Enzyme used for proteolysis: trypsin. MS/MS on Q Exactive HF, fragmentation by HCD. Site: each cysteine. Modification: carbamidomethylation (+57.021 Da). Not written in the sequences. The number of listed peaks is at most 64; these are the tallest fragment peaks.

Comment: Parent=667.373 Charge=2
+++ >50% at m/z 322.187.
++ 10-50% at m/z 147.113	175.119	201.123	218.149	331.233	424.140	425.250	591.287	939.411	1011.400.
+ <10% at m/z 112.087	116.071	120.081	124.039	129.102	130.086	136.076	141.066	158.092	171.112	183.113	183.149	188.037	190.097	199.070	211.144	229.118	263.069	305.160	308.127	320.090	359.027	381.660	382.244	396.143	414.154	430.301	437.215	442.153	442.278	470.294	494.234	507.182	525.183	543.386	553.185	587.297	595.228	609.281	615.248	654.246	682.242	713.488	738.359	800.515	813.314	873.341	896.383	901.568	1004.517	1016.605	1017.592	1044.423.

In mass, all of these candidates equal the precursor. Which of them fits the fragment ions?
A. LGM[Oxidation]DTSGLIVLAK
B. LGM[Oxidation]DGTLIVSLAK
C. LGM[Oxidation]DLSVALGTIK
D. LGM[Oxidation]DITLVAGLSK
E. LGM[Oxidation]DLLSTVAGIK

The answer is A, LGM[Oxidation]DTSGLIVLAK. How many b and y ions does each candidate match? 10 for A, 6 for B, 4 for C, 4 for D and 4 for E.

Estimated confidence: very strong
Peak identities:
ion	m/z
y1-H2O	129.10
y1-NH3	130.09
y1	147.11
b2	171.11
y2-NH3	201.12
y2	218.15
GM[Oxidation]D internal	320.09
y3	331.23
y4	430.30
y5	543.39
y7	713.49
y8	800.52
y9	901.57
y10	1016.61